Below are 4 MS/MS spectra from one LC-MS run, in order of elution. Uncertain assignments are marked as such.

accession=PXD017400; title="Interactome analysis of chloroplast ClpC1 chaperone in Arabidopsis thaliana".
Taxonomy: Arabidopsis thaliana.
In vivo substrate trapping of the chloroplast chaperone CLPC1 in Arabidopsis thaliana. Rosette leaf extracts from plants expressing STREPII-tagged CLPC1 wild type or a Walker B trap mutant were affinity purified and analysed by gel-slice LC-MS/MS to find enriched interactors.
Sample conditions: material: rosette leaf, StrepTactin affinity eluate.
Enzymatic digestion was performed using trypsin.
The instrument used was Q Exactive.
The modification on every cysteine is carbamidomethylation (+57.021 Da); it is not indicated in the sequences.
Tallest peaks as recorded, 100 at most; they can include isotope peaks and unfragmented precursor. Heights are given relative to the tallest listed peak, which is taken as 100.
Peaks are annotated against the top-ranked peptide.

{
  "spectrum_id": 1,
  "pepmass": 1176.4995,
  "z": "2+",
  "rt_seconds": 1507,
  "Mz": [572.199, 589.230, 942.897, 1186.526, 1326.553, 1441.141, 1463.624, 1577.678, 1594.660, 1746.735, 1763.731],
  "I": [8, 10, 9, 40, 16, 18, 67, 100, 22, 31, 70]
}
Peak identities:
m/z 1186.526: y11
m/z 1463.624: y14
m/z 1577.678: y15
m/z 1763.731: y16
m/z 589.230: b6
m/z 1594.660: b15
m/z 1746.735: y16-NH3
m/z 572.199: b6-NH3
What it could be:
- SDSGNQWNGGYSRGQGYNNGYA (60%)

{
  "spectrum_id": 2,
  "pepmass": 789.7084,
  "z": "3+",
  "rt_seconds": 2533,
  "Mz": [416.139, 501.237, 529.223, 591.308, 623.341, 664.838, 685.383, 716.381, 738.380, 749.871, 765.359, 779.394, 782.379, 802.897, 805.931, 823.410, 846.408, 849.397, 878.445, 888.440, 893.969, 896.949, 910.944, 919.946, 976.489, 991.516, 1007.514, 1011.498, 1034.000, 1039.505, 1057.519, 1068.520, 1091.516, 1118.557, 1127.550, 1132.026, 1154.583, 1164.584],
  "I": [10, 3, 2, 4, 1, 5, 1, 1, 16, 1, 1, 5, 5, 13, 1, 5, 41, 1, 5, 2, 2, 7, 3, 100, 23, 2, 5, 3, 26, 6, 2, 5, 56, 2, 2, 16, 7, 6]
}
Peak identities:
m/z 782.379: y8
m/z 591.308: y12++
m/z 664.838: y13++
m/z 738.380: y14++
m/z 802.897: y15++
m/z 846.408: y16++
m/z 919.946: y17++
m/z 976.489: y18++
m/z 1034.000: y19++
m/z 1091.516: y20++
m/z 416.139: b4
m/z 529.223: b5
m/z 765.359: y8-NH3
m/z 1007.514: y10-H2O
m/z 1164.584: y12-NH3
m/z 910.944: y17-H2O++
What it could be:
- NADDIFSEFFGVSRPS[Formyl]GPSGPR (20%)
- NADDIFSEFFGVSRPSGPS[Formyl]GPR (20%)
The site of the modification is ambiguous.

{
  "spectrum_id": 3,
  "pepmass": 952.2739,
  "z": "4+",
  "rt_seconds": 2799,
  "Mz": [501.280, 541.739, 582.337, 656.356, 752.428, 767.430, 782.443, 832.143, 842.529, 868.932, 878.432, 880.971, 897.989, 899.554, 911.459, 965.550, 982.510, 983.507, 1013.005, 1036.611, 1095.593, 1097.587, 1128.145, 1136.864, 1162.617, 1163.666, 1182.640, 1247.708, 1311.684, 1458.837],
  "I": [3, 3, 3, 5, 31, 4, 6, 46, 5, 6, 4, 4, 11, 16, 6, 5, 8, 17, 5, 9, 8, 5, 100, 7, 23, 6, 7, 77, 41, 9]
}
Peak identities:
m/z 842.529: y8
m/z 899.554: y9
m/z 1036.611: y10
m/z 1458.837: y14
m/z 965.550: y18++
m/z 1128.145: y21++
m/z 752.428: y21+++
m/z 1163.666: y22++
m/z 1247.708: y24++
m/z 832.143: y24+++
m/z 782.443: b7
m/z 982.510: b9
m/z 1095.593: b10
m/z 1182.640: b11
m/z 1311.684: b12
m/z 656.356: b12++
m/z 983.507: b9 M+1
What it could be:
- SLQPEKVAELSEPAAPEVKETIHSVVHGLLATLSPK selected as M+1 (85%)
Residues whose order the peaks leave open: S1-V7, A8-E9, P13-A14, P16-V18, K19-I22, H23-V26, L29-K36

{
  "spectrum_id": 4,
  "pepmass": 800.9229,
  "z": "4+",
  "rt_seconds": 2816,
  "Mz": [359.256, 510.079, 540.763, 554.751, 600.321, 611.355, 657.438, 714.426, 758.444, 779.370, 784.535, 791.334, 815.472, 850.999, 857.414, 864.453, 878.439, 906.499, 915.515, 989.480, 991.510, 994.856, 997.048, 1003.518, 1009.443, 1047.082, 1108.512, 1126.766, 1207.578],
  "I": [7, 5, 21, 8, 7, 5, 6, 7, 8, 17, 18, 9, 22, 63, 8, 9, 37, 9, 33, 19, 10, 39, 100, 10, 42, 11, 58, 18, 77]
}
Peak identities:
m/z 784.535: y8
m/z 1126.766: y11
m/z 815.472: y16++
m/z 850.999: y17++
m/z 915.515: y18++
m/z 997.048: y19++
m/z 1009.443: b8
m/z 1108.512: b9
m/z 554.751: b9++
m/z 1207.578: b10
m/z 906.499: y18-H2O++
What it could be:
- AFFDEERNVVYEADSDSVLTKGLAALLVK selected as M+1 (90%)
Residues whose order the peaks leave open: A1-N8, D14-V18, L19-K21, G22-K29